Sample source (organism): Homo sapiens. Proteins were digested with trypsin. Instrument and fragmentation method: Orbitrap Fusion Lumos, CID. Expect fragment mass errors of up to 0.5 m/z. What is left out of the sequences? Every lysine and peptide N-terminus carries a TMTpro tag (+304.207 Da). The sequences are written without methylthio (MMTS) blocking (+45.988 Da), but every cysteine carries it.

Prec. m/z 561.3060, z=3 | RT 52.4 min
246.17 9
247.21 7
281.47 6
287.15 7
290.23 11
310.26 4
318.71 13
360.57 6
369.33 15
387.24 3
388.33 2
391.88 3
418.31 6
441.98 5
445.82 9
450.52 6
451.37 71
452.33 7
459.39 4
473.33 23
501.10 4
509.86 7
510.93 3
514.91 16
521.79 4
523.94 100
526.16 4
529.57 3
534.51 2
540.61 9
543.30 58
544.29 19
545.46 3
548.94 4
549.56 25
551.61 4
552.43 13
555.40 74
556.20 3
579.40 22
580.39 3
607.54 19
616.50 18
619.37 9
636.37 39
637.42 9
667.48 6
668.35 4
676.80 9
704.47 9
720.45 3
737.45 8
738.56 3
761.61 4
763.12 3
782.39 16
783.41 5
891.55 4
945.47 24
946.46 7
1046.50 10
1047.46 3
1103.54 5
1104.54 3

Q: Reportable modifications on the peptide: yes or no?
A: Nope.

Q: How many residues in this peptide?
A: 9 amino acid residues.

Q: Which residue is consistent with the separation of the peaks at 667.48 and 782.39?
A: Gap: 114.91 | Match: aspartate (D) | Residue mass: 115.03

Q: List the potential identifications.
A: SFQDYTGQK (confidence 0.99)

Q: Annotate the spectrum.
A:
290.23: y2^2
318.71: y3^2
369.33: y4^2
391.88: b4^2
451.37: y1
452.33: y1 isotope
473.33: b5^2
514.91: b6-H2O^2
523.94: b6^2
543.30: b7-H2O^2
552.43: b7^2
555.40: prec-H2O^3
579.40: y2
580.39: y2 isotope
607.54: b8-H2O^2
616.50: b8^2
619.37: y3-NH3
636.37: y3
637.42: y3 isotope
667.48: b3
720.45: y4-NH3
737.45: y4
738.56: y4 isotope
782.39: b4
783.41: b4 isotope
945.47: b5
946.46: b5 isotope
1046.50: b6
1047.46: b6 isotope
1103.54: b7
1104.54: b7 isotope

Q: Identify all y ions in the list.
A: y1, y2, y3 and y4.

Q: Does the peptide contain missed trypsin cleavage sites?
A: Count: 0.

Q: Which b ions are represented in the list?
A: b3, b4, b5, b6, b7 and b8.

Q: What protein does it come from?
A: Zinc finger CCHC domain-containing protein 17 (ZCCHC17, Q9NP64), residues 114 to 122.